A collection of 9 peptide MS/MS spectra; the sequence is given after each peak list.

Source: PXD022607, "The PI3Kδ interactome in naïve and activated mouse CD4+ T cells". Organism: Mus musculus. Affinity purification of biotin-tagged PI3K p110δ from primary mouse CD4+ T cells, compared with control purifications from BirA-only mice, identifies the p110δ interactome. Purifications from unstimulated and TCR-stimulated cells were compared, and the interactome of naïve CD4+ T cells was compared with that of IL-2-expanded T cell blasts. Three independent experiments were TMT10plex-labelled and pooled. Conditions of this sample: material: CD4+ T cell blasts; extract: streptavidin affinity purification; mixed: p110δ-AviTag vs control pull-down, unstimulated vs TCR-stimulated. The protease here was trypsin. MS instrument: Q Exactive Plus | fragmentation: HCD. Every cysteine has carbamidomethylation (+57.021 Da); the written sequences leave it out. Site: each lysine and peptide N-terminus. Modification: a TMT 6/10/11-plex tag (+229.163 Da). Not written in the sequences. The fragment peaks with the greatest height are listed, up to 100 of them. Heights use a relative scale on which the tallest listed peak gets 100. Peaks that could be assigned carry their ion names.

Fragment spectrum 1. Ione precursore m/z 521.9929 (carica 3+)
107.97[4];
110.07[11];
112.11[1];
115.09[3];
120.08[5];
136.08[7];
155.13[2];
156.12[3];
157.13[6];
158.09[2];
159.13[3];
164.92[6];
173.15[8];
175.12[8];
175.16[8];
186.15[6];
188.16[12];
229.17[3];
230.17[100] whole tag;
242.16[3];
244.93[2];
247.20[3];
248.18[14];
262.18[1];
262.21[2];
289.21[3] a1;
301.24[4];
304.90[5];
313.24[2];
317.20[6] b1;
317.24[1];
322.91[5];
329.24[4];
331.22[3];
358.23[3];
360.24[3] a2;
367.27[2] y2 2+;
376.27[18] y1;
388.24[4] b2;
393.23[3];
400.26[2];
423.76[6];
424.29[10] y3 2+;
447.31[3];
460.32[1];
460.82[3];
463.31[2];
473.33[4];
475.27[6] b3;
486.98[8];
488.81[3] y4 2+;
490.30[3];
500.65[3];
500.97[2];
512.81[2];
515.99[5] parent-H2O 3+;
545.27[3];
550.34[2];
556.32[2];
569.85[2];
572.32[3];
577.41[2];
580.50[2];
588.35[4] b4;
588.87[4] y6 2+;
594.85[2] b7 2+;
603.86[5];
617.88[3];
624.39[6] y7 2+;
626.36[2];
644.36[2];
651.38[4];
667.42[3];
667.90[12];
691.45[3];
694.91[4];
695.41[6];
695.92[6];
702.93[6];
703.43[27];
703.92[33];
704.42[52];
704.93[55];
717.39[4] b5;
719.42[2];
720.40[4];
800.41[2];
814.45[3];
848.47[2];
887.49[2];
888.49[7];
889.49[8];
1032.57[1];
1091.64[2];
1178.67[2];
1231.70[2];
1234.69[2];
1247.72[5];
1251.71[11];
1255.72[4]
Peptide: SASLENKK (strong, 90%)
Formula: C60[13C]12H125N14[15N]3O20; Intensity explained: 27%; Cleavages seen: 7 of 7; Protein: Tight junction protein 1 (Tjp1, P39447)

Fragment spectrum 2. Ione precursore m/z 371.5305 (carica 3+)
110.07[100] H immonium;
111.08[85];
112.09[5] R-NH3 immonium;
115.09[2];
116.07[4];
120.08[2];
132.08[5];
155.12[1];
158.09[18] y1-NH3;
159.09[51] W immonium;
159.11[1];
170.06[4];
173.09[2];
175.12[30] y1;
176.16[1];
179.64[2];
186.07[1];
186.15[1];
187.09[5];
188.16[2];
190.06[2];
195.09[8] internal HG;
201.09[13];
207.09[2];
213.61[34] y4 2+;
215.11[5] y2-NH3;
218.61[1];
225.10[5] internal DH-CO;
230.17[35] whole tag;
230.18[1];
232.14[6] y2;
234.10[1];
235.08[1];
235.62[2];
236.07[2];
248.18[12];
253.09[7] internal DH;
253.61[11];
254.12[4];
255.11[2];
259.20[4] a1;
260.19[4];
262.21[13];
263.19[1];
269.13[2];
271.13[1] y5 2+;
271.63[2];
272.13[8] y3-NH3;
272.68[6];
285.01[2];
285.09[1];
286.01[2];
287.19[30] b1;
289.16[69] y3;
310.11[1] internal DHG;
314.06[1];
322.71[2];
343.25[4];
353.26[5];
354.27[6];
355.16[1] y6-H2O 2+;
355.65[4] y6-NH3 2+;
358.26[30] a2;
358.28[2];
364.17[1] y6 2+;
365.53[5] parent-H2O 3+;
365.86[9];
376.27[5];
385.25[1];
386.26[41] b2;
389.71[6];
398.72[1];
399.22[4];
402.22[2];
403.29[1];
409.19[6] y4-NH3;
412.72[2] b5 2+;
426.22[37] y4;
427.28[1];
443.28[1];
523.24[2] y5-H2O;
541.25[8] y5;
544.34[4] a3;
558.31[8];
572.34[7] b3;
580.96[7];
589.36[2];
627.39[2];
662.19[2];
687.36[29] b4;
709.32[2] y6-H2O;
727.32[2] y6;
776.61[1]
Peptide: GVWDHGGR (very strong, 99%)
Formula: C46[13C]4H74N15[15N]O13; Intensity explained: 68%; Cleavages seen: 7 of 7; Protein: Zinc finger protein 330 (Znf330, Q922H9)

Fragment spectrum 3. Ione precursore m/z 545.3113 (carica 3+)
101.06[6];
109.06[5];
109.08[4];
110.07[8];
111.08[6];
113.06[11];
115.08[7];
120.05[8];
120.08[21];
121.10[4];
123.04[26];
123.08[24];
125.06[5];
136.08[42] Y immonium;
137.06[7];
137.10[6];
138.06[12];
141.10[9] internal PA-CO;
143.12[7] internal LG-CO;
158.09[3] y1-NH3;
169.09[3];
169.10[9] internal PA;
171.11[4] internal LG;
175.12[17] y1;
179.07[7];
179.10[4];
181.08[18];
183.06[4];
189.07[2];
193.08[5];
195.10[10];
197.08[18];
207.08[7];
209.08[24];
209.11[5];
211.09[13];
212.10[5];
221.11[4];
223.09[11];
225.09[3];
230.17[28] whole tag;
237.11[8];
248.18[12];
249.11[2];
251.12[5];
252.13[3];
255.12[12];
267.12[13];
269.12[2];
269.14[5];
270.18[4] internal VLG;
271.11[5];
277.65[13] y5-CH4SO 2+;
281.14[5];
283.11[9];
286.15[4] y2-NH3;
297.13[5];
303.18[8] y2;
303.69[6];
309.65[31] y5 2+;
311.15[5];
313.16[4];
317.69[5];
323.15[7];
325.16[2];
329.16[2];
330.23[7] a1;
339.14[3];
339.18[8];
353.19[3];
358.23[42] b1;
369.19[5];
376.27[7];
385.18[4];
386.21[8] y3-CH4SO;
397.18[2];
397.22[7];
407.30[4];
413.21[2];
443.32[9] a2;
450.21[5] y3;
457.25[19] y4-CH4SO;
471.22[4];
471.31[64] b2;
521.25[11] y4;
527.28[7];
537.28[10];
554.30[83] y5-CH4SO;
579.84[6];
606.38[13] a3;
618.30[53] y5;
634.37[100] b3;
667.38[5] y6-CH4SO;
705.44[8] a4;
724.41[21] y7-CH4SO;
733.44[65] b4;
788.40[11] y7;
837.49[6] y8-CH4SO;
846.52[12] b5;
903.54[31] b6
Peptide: QLYVLGLPAM(ox)QR (very strong, 99%)
Formula: C71[13C]4H125N18[15N]O19S; Intensity explained: 60%; Cleavages seen: 11 of 11

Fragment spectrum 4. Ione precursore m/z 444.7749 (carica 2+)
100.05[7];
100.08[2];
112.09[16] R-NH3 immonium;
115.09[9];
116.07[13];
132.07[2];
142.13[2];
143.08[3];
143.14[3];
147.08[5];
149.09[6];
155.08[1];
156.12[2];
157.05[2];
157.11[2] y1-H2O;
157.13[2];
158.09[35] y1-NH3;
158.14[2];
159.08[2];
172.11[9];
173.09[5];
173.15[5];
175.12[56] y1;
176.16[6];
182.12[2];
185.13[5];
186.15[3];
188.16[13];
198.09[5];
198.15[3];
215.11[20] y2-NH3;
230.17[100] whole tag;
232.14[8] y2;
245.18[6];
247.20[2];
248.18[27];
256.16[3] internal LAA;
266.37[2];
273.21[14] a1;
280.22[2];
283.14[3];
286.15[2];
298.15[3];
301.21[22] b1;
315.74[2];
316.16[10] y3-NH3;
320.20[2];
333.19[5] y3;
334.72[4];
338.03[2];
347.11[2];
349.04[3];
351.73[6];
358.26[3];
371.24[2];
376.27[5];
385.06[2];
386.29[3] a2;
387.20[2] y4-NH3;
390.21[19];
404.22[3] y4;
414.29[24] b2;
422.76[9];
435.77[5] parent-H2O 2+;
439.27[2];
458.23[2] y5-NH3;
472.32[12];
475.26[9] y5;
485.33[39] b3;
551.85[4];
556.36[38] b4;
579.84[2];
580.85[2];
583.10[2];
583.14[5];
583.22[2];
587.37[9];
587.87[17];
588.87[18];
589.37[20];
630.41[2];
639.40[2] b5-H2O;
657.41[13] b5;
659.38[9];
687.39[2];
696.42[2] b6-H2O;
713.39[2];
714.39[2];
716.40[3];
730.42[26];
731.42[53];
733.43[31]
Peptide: ALAATGR (very strong, 99%)
Formula: C35[13C]4H70N11[15N]O11; Intensity explained: 49%; Cleavages seen: 6 of 6

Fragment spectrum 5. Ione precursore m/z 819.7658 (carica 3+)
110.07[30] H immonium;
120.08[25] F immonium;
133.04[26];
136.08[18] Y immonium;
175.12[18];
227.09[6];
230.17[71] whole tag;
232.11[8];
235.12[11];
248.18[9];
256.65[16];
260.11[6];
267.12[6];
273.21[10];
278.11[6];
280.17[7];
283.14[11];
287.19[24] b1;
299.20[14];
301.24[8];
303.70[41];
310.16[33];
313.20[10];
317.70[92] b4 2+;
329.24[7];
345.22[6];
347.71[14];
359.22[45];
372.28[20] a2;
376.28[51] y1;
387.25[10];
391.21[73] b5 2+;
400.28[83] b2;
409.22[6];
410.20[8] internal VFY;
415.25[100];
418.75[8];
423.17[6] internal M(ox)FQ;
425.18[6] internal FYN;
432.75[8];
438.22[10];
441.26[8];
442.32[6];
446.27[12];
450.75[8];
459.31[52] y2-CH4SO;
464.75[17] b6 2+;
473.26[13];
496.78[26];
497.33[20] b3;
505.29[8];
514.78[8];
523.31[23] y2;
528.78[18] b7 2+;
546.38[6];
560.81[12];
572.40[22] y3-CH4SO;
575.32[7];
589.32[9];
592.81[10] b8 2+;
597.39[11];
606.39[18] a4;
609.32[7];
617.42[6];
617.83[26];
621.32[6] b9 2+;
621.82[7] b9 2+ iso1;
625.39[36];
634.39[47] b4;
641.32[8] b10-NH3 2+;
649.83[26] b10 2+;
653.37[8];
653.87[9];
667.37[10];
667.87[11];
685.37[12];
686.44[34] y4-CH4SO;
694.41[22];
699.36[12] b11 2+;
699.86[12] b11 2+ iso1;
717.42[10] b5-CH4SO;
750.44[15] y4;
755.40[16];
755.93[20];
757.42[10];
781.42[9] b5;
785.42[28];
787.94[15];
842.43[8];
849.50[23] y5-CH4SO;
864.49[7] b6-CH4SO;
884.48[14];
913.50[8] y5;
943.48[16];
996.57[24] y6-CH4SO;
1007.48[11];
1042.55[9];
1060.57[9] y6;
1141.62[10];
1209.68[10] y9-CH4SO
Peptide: GLPHM(ox)FQQGGVFYNIM(ox)K (very strong, 99%)
Formula: C107[13C]8H175N25[15N]2O28S2; Intensity explained: 51%; Cleavages seen: 15 of 16; Protein: Deubiquitinating protein VCPIP1 (Vcpip1, Q8CDG3)

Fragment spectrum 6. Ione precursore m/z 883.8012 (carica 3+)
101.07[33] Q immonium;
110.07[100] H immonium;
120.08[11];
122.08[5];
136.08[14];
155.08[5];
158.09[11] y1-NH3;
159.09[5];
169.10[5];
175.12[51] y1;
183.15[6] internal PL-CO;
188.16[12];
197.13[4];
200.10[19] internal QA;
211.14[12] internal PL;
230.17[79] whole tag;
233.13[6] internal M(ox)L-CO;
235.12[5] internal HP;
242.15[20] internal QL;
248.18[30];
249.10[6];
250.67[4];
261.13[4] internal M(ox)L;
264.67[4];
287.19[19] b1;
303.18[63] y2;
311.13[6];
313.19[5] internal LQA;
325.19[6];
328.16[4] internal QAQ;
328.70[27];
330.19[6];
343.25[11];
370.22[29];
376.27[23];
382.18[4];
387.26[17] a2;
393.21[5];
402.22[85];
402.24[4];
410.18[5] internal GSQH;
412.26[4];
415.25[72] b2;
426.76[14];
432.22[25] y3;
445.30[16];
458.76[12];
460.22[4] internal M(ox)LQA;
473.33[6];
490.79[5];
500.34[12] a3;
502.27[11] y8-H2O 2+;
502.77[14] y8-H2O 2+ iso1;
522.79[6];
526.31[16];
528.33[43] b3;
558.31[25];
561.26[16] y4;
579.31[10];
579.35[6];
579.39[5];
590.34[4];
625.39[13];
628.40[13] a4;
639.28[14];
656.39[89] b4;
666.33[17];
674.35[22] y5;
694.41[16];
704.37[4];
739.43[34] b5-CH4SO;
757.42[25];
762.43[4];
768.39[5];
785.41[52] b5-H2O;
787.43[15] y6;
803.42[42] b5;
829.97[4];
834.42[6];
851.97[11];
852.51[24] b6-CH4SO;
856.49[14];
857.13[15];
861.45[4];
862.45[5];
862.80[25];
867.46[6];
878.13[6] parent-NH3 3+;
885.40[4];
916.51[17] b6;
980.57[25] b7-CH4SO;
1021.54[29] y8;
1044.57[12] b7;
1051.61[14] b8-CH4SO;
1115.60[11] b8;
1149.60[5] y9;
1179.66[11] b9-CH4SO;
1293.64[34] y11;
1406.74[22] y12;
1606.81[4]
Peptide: GQLQM(ox)LQAQLGSQHPLLEEQR (very strong, 99%)
Formula: C110[13C]4H190N33[15N]O36S; Intensity explained: 64%; Cleavages seen: 18 of 20; Protein: Coiled-coil domain-containing protein 88B (Ccdc88b, Q4QRL3)

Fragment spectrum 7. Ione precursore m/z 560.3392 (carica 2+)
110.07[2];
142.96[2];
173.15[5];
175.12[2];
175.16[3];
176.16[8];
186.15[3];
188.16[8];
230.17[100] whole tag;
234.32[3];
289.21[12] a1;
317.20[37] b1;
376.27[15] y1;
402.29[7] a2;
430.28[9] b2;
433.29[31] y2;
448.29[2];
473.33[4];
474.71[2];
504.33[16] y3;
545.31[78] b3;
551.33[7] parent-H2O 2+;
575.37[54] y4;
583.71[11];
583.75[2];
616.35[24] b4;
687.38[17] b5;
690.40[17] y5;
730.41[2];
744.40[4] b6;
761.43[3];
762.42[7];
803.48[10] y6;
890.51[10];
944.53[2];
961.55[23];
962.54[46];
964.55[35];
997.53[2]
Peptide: SLDAAGK (very strong, 99%)
Formula: C43[13C]8H88N10[15N]2O15; Intensity explained: 70%; Cleavages seen: 6 of 6; Protein: Deoxynucleoside triphosphate triphosphohydrolase SAMHD1 (Samhd1, Q60710)

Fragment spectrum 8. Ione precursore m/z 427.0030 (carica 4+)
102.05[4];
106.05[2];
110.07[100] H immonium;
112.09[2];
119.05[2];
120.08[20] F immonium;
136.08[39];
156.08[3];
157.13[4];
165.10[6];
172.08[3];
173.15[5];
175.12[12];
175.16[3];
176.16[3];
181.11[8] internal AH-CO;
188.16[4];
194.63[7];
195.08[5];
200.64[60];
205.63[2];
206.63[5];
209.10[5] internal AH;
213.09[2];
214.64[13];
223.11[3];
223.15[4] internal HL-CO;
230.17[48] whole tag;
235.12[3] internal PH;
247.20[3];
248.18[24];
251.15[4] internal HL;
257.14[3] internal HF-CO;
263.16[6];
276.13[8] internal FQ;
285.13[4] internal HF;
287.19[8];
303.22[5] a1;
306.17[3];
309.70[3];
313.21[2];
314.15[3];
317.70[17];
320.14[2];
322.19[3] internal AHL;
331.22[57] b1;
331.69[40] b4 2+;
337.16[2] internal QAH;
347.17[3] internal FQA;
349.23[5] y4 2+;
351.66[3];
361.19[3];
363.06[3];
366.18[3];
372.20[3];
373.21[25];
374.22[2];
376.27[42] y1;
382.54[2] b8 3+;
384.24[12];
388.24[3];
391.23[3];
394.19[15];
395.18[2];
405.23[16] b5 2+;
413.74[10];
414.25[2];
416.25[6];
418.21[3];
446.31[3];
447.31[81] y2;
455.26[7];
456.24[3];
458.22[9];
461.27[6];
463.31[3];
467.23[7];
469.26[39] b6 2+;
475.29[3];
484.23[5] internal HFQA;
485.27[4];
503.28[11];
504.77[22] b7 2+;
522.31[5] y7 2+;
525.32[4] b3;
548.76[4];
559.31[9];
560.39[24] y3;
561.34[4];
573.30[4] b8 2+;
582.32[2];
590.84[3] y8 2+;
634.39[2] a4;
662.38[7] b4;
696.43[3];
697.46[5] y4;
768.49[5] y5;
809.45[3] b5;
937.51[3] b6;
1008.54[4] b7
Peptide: TPPHFQAHLAK (very strong, 99%)
Formula: C74[13C]8H127N19[15N]2O18; Intensity explained: 58%; Cleavages seen: 9 of 10; Protein: Kinesin-like protein KIF15 (Kif15, Q6P9L6)

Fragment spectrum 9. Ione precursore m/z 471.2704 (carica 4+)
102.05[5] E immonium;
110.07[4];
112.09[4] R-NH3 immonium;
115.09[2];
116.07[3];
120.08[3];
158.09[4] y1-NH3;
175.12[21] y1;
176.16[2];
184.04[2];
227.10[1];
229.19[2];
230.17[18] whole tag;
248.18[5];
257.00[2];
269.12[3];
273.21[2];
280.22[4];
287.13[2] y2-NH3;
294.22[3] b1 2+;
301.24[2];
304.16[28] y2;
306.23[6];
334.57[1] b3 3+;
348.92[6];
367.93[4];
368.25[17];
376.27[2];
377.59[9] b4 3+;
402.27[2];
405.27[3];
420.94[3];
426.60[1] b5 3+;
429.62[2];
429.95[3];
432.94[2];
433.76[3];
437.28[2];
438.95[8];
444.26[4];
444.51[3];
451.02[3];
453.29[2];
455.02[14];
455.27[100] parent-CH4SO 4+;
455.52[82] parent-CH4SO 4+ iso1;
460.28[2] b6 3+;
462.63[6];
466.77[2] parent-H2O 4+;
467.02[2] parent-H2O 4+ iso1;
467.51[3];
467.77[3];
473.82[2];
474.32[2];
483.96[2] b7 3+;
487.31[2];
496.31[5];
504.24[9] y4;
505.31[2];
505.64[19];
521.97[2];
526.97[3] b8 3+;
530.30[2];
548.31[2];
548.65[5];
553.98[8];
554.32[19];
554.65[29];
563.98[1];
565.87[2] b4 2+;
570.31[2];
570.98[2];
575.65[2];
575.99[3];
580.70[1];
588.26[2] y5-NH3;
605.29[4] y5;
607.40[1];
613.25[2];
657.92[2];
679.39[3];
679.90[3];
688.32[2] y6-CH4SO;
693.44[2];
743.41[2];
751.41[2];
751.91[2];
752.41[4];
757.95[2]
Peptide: KKGEM(ox)TAEER (very strong, 99%)
Formula: C71[13C]12H143N18[15N]3O25S; Intensity explained: 53%; Cleavages seen: 8 of 9; Protein: Probable ATP-dependent RNA helicase DDX27 (Ddx27, Q921N6)